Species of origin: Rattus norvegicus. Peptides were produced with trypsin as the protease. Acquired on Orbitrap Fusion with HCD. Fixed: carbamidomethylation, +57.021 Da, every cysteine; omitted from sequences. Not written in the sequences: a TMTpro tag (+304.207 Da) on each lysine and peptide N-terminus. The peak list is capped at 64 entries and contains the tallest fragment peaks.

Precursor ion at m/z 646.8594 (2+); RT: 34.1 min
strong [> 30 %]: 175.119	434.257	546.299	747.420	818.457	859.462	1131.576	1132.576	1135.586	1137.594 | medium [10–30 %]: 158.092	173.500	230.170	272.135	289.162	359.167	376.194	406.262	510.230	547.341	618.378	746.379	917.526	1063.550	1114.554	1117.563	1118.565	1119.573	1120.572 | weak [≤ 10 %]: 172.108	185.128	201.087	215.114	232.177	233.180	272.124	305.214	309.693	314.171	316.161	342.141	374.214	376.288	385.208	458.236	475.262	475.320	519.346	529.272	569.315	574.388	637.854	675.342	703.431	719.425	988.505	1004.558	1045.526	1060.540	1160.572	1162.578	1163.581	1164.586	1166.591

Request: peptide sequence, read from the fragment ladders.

Precursor (2+) at m/z 646.8594: neutral mass 1291.704 Da.

y ions: C-terminus first, starting mass water plus a proton (19.018):
y1 175.119: +156.101 = R
y? 289.162: +114.043 = possibly N, or G + G
y? 376.194: +87.032 = S
y? 475.262: +99.068 = V
y? 546.299: +71.037 = A
y? 675.342: +129.043 = E
y? 746.379: +71.037 = A
y? 859.462: +113.083 = L/I
Gap from the last y ion to MH+: 433.25 = E with the terminal +304.21

b-ion series, N-terminus onward, starting at 1.007 (a proton):
b1 434.257: +433.250 = E with the terminal +304.21
b2 547.341: +113.084 = L/I
b3 618.378: +71.037 = A
b4 747.420: +129.042 = E
b5 818.457: +71.037 = A
b6 917.526: +99.069 = V
b7 1004.558: +87.032 = S
Beyond the last b ion, up to the whole peptide (MH+, less water): 270.14 = a gap that could be N + R

Combined: ELAEAVS[114.043 Da]R. These steps give only the mass of each gap. Any L could be I.

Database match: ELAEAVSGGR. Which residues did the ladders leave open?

The gap of 114.043 is GG, calculated 114.043.
The peptide's calculated mass is 1291.706 Da.

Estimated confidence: 99%
Peak assignments: 175.12 -> y_1, 289.16 -> y_3, 376.19 -> y_4, 475.26 -> y_5, 546.30 -> y_6, 675.34 -> y_7, 746.38 -> y_8, 859.46 -> y_9, 434.26 -> b_1, 547.34 -> b_2, 618.38 -> b_3, 747.42 -> b_4, 818.46 -> b_5, 917.53 -> b_6, 1004.56 -> b_7, 158.09 -> y_1-NH3, 215.11 -> y_2-NH3, 272.14 -> y_3-NH3, 359.17 -> y_4-NH3, 458.24 -> y_5-NH3, 529.27 -> y_6-NH3, 406.26 -> a_1, 519.35 -> a_2, 719.43 -> a_4, 637.85 -> precursor-H2O++, 185.13 -> int(LA), 201.09 -> int(AE), 272.12 -> int(AEA), 314.17 -> int(LAE), 385.21 -> int(LAEA), 305.21 -> tag ion